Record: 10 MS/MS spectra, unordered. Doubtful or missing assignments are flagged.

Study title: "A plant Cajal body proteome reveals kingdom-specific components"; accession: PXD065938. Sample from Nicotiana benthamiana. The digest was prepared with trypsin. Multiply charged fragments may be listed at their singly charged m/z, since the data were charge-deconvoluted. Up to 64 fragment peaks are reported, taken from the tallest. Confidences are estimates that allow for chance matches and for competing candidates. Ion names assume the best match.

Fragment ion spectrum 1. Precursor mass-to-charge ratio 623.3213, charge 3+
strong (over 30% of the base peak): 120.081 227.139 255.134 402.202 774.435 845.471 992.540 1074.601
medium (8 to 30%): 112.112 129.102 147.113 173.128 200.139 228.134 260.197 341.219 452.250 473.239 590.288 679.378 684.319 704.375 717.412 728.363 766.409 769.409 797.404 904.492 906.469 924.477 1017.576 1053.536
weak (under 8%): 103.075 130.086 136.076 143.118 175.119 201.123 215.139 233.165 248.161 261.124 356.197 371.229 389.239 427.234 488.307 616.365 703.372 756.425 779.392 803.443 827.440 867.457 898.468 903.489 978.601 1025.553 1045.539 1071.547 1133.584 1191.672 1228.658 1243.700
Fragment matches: 120.081 imm. F, 797.404 b7, 766.409 y8, 924.477 y10, 679.378 y7, 906.469 y10-H2O, 147.113 y1, 1053.536 y11-H2O, 684.319 b6, 228.134 internal GGI, 129.102 y1-H2O, 452.250 y4, 769.409 a7, 728.363 b15-H2O^2, 867.457 y9, 1071.547 y11, 130.086 y1-NH3, 779.392 b7-H2O, 248.161 y2
Proposed peptide: (+26)-EKVEDGIFGTSGGIGFTK, 0.50
Neutral mass: 1866.942 Da

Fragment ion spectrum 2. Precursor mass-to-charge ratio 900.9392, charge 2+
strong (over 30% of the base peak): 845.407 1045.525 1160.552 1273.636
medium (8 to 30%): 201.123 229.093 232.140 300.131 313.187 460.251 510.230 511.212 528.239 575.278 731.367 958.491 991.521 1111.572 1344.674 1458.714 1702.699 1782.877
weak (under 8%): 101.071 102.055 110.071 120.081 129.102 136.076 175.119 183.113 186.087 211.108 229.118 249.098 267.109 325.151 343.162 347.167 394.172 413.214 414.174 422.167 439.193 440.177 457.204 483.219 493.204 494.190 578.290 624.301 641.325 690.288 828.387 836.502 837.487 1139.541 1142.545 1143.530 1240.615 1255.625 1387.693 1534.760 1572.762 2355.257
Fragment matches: 1111.572 y11, 414.174 b3, 175.119 y1, 690.288 b5, 267.109 b2, 1387.693 y13, 1534.760 y14, 249.098 b2-H2O, 120.081 imm. F, 1240.615 y12, 102.055 a1, 110.071 imm. H
Proposed peptide: EHFFEPGLSPEDAVAR, 0.40
Neutral mass: 1799.864 Da

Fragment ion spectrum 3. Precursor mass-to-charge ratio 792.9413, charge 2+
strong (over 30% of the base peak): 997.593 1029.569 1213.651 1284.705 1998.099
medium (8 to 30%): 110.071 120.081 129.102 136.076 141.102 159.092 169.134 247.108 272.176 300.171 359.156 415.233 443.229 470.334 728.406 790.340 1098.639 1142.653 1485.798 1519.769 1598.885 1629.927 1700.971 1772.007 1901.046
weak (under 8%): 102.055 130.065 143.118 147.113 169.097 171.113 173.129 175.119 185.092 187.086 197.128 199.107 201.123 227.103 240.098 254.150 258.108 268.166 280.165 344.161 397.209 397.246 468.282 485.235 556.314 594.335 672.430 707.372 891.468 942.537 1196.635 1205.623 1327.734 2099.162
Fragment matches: 1029.569 y9, 728.406 y6, 1142.653 y10, 443.229 b4, 415.233 a4, 247.108 b2, 136.076 imm. Y, 344.161 b3, 942.537 y8, 175.119 y1, 556.314 b5
Proposed peptide: (+26)-YGPVISTIPQQLSR, 0.85
Neutral mass: 1583.868 Da

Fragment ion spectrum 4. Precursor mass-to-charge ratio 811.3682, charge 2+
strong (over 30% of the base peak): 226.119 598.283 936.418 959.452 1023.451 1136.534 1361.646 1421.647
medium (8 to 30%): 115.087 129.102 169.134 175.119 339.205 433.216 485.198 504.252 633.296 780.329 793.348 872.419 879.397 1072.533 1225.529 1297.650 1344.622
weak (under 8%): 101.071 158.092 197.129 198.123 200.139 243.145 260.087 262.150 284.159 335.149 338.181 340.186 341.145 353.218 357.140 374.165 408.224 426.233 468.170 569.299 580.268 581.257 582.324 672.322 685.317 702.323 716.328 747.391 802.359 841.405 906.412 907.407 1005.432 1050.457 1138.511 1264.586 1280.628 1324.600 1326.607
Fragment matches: -
Proposed peptide: unassigned
Neutral mass: 1620.722 Da

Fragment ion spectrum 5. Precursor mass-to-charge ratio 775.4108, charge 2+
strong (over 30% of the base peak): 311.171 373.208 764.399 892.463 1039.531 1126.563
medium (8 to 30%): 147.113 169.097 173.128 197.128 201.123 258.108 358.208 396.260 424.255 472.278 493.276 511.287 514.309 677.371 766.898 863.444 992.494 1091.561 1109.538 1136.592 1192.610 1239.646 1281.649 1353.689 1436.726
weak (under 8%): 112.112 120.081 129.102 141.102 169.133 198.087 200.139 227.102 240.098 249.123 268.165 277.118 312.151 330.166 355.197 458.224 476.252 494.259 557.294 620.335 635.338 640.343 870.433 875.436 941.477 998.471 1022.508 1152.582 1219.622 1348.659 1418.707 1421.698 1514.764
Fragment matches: 1126.563 y9, 311.171 b3, 1039.531 y8, 764.399 y6, 892.463 y7, 1192.610 b10, 173.128 internal LS-CO, 197.128 b2, 396.260 a4, 424.255 b4, 493.276 b5-H2O, 358.208 y3, 201.123 internal LS, 766.898 prec-NH3^2, 511.287 b5, 1239.646 y10, 677.371 y5, 1353.689 y11, 514.309 y4, 1109.538 y9-NH3, 147.113 y1, 169.133 a2, 129.102 y1-H2O, 640.343 b6-H2O, 875.436 y7-NH3, 476.252 internal LSFQ, 494.259 b5-NH3, 1022.508 y8-NH3, 112.112 a1, 120.081 imm. F
Proposed peptide: (+26)-IGNLSFQSYRPNK, 0.80
Neutral mass: 1548.807 Da

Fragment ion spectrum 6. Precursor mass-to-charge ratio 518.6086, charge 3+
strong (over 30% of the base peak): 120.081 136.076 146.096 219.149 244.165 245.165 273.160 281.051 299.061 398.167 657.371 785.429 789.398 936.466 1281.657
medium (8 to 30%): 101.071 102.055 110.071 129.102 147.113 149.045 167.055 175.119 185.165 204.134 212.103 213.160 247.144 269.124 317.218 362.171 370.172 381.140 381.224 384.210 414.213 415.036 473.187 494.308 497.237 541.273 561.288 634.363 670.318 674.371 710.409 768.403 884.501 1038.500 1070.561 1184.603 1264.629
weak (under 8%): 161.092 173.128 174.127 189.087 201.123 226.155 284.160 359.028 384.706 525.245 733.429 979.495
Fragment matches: 245.165 a2, 398.167 internal PNGE, 120.081 imm. F, 1281.657 y11, 244.165 y2, 657.371 y5, 136.076 imm. Y, 785.429 y6, 273.160 b2, 768.403 y6-NH3, 269.124 internal PNG, 212.103 internal PN, 102.055 imm. E, 110.071 imm. H, 670.318 b6, 541.273 b5, 381.224 y3, 414.213 internal YLH, 884.501 y7, 1184.603 y10, 1070.561 y9, 494.308 y4, 101.071 imm. Q, 147.113 y1, 129.102 y1-H2O, 497.237 internal PNGEV, 1264.629 y11-NH3, 226.155 y2-H2O, 384.706 y6-NH3^2
Proposed peptide: (+26)-VFPNGEVQYLHPK, 0.85
Neutral mass: 1552.804 Da

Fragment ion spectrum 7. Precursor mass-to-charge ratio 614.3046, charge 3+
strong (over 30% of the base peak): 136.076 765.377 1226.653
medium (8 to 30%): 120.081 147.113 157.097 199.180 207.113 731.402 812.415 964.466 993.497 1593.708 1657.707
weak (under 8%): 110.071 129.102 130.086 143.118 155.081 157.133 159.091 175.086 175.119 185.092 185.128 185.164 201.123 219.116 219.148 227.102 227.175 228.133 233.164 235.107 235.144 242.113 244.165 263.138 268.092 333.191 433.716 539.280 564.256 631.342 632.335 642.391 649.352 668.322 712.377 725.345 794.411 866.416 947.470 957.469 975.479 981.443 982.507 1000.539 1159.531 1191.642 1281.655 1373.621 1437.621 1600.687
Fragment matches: 765.377 y6, 136.076 imm. Y, 812.415 b6, 147.113 y1, 129.102 y1-H2O, 975.479 b7, 794.411 b6-H2O, 668.322 y5, 539.280 y4, 130.086 y1-NH3, 866.416 y7, 631.342 b5-H2O, 957.469 b7-H2O, 433.716 y7^2, 649.352 b5
Proposed peptide: E(me)YKLTYYTPEYQTK, 0.65; alternatively EYK(me)LTYYTPEYQTK, 0.20
Same sequence; the site is what is uncertain.
Neutral mass: 1839.892 Da

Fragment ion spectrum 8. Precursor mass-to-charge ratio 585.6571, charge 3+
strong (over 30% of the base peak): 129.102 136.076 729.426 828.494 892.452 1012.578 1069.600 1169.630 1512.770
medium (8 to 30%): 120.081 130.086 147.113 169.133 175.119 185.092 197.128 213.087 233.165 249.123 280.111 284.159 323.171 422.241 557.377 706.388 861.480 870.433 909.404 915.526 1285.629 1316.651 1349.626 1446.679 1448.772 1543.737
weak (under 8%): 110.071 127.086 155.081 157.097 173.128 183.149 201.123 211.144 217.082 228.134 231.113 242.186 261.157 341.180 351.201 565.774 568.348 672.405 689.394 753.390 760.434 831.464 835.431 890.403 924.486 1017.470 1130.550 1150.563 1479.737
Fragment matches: 129.102 y1-H2O, 1512.770 y14, 1316.651 y12, 147.113 y1, 1448.772 y14-CH4SO, 870.433 y8, 130.086 y1-NH3, 242.186 b2, 1130.550 y10, 110.071 imm. H, 1017.470 y9, 565.774 y10^2, 211.144 b4-NH3^2
Proposed peptide: LKPVSVLM(ox)GSEHLAEK via the M+1 peak, 0.80
Neutral mass: 1753.949 Da (M+1 peak)

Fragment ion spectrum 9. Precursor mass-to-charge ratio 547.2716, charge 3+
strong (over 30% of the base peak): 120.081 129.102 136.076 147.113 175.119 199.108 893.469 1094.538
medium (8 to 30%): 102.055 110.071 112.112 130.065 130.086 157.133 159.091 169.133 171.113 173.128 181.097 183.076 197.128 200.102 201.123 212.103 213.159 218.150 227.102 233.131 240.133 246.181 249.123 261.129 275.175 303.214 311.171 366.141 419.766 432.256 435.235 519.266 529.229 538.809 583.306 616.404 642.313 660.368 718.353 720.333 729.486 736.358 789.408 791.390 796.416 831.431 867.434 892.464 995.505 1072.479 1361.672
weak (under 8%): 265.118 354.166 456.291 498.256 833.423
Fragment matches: 120.081 imm. F, 175.119 y1, 102.055 imm. E, 249.123 a2, 789.408 y6, 1361.672 y10, 159.091 imm. W, 660.368 y5, 720.333 b5, 432.256 y3, 303.214 y2
Proposed peptide: FEKEWEELDEKR via the M+2 peak, 0.80
Neutral mass: 1638.793 Da (M+2 peak)

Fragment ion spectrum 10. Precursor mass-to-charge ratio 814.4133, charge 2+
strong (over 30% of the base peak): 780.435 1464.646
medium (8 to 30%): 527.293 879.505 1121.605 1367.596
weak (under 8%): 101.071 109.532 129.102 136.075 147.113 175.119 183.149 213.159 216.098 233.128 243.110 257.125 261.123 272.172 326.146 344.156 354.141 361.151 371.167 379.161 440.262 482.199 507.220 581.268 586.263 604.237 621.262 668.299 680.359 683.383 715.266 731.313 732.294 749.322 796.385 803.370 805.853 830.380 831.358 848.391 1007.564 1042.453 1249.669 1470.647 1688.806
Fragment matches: 780.435 y8, 879.505 y9, 527.293 y5, 1121.605 y11, 1007.564 y10, 136.075 imm. Y, 101.071 imm. Q, 272.172 y2, 1249.669 y12, 175.119 y1, 831.358 b7-NH3, 440.262 y4, 848.391 b7, 749.322 b6, 732.294 b6-NH3, 507.220 b4, 361.151 b3-H2O, 621.262 b5, 680.359 y13-H2O^2, 344.156 internal SQQ, 371.167 internal QQN, 216.098 internal SQ, 683.383 y7, 604.237 b5-NH3, 243.110 internal QN, 830.380 b7-H2O, 731.313 b6-H2O, 257.125 internal QQ, 379.161 b3, 326.146 internal SQQ-H2O
Proposed peptide: YSQQNQVPGVSPAPR, 0.99
Neutral mass: 1626.812 Da